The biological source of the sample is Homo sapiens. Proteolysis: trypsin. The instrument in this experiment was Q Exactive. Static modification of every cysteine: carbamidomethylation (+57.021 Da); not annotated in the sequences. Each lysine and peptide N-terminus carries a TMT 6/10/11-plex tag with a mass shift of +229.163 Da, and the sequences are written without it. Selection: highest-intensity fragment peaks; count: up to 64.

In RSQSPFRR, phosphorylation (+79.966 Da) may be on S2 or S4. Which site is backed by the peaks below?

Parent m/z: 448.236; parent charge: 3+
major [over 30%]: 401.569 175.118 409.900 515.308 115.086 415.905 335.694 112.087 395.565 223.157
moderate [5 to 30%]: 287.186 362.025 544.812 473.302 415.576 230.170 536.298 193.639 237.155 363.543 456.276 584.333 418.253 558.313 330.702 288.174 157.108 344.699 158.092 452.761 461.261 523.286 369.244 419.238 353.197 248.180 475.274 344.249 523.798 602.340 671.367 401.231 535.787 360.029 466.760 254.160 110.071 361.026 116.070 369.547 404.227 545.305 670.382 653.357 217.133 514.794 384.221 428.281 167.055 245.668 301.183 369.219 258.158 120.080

The ion evidence from b2^2+ at 237.155, b3^2+ at 301.183 and b2 at 473.302 matches a modified S4 and not a modification on S2. S4 bears the modification, and the peptide is RSQS(+79.97)PFRR.

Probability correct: 99%
Explained peaks: y1 at 175.12; b4-H3PO4^2+ at 335.69; imm. R-NH3 at 112.09; b2 at 473.30; parent-H3PO4^3+ at 415.58; whole tag at 230.17; b1^2+ at 193.64; b2^2+ at 237.16; b2-NH3 at 456.28; b3-NH3 at 584.33; y4-NH3 at 558.31; y4^2+ at 288.17; y1-H2O at 157.11; y1-NH3 at 158.09; y3-NH3 at 461.26; int(PFR) at 401.23; b4-H3PO4 at 670.38; b5-H3PO4^2+ at 384.22; b3^2+ at 301.18; imm. F at 120.08